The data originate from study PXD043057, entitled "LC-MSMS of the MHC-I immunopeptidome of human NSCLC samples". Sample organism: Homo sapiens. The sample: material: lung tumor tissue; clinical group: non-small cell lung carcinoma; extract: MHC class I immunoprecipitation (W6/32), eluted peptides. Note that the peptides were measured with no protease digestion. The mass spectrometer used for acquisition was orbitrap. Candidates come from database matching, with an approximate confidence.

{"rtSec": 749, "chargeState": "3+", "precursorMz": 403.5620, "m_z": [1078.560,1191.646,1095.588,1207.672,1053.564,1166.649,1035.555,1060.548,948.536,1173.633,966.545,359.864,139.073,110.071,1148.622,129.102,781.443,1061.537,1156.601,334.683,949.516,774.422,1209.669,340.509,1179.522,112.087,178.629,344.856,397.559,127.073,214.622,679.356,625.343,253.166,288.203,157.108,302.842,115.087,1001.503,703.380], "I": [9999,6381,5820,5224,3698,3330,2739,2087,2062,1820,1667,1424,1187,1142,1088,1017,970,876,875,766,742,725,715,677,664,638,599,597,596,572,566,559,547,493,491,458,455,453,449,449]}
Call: RRDRAHREI, 99%
Molecular formula: C48H85N23O14
Calculated mass: 1207.6646 Da
Error: -0.4 ppm
Intensity explained: 15%
Cleavages seen: 4 of 8
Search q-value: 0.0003
Precursor neutral mass: 1207.664 Da
Order not shown by the fragments: A5-R7, E8-I9
Annotation: 110.071 = H immonium, 112.087 = R-NH3 immonium, 157.108 = b2²⁺, 214.622 = b3²⁺, 397.559 = precursor-H2O³⁺, 625.343 = y5, 774.422 = b6-H2O, 781.443 = y6, 948.536 = b7, 1060.548 = b8-NH3